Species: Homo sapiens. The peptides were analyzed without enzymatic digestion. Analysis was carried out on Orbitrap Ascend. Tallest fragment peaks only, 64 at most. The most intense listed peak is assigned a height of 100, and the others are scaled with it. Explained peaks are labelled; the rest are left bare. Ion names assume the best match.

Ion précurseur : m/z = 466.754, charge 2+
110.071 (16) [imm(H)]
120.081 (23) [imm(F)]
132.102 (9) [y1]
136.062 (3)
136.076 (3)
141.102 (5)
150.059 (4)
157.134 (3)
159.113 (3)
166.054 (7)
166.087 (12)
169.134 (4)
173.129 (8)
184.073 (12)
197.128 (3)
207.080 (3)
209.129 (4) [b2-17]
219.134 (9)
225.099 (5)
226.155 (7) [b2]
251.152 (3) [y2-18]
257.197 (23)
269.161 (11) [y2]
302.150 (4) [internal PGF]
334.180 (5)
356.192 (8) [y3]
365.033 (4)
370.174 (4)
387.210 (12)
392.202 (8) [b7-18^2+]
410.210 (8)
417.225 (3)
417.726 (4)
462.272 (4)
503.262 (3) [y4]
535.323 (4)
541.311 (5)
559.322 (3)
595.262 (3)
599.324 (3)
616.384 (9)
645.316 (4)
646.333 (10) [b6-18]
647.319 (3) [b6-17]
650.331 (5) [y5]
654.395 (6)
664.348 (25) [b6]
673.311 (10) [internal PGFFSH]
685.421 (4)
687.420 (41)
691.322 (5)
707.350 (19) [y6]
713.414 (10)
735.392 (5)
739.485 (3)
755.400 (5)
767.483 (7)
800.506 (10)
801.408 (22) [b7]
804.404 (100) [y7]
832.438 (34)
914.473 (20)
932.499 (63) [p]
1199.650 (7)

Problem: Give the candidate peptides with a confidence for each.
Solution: KPGFFSHL
Assignment confidence: firm

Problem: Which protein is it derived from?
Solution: 5'-nucleotidase domain-containing protein 1 (NT5DC1, Q5TFE4), residues 251 to 258.

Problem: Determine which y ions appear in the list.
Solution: y1, y2, y3, y4, y5, y6 and y7.

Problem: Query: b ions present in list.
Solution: b2, b6 and b7.

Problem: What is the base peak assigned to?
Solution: The peak at m/z 804.404 is assigned to y7, which represents the last 7 residues (PGFFSHL), charge 1+.